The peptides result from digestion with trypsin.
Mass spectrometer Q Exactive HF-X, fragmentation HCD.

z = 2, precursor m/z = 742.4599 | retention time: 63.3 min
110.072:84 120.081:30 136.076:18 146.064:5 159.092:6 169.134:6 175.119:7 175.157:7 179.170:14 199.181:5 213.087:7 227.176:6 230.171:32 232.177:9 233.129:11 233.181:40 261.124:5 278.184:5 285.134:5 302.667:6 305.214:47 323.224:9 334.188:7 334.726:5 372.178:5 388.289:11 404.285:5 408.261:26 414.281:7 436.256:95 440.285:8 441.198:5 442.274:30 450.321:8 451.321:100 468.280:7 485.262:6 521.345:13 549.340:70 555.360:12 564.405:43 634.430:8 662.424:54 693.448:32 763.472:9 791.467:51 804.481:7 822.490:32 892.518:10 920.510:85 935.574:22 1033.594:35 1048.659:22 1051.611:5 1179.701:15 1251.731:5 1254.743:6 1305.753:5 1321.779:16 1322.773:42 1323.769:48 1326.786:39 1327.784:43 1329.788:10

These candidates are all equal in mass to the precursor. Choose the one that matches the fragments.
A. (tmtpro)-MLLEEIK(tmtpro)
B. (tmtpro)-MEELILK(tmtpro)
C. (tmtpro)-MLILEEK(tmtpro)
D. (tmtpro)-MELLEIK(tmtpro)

(A)
b and y ions matched in the spectrum: 12 for A, 6 for B, 8 for C and 8 for D.

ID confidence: confident
Assigned peaks: 199.18: int(LL-CO), 227.18: int(LL), 305.21: intact tag, 372.18: int(LEE), 408.26: a1, 436.26: b1, 451.32: y1, 485.26: int(LLEE), 521.35: a2, 549.34: b2, 564.41: y2, 634.43: a3, 662.42: b3, 693.45: y3, 763.47: a4, 791.47: b4, 804.48: y4-H2O, 822.49: y4, 892.52: a5, 920.51: b5, 935.57: y5, 1033.59: b6, 1048.66: y6